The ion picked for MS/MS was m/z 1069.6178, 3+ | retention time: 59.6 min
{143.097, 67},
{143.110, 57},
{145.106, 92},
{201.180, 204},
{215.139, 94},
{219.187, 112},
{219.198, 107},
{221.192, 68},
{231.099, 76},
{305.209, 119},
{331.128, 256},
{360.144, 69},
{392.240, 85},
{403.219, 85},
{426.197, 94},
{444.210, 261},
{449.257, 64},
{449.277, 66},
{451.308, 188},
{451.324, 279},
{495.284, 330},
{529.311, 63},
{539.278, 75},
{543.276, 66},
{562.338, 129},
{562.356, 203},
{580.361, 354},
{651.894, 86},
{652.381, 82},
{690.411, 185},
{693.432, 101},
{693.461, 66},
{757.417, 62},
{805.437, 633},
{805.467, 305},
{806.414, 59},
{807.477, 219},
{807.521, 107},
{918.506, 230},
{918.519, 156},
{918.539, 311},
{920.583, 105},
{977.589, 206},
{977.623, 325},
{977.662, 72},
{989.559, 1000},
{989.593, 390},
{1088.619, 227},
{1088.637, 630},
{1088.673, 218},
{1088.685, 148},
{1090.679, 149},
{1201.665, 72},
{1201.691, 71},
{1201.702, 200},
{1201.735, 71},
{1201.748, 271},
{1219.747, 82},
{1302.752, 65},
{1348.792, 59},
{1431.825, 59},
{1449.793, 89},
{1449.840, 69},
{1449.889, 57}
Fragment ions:
int. LT: 215.139
int. TE: 231.099
b1: 392.240
b2: 449.257
y1: 451.324
b3: 562.356
y2: 580.361
b4: 690.411
y3: 693.432
b5: 805.437
y4: 807.477
b6: 918.519
y5: 920.583
y6: 977.589
b7: 989.559
b8: 1088.619
y7: 1090.679
y20²⁺: 1201.691
b9: 1201.702
b10: 1302.752
y10-H2O: 1431.825
y10: 1449.793
Best candidate: [iTRAQ8plex]-SGLQDLAVLTGGDLITEELGLNLEK[iTRAQ8plex]
Confidence in the match: almost certain, 99%
Could also be: none
Mods: an iTRAQ 8-plex tag on the N-terminus and an iTRAQ 8-plex tag on K25
Share of listed intensity explained: 42%
Cleavages seen: 18 of 24
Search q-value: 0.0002

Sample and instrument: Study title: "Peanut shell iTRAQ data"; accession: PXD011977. organism=Arachis hypogaea. Recorded for this sample: run type: fraction series; material: shell; extract: high-pH reversed-phase peptide fraction; itraq channels: mixed treatment conditions. The sample was digested using trypsin. Acquisition instrument: TripleTOF 5600.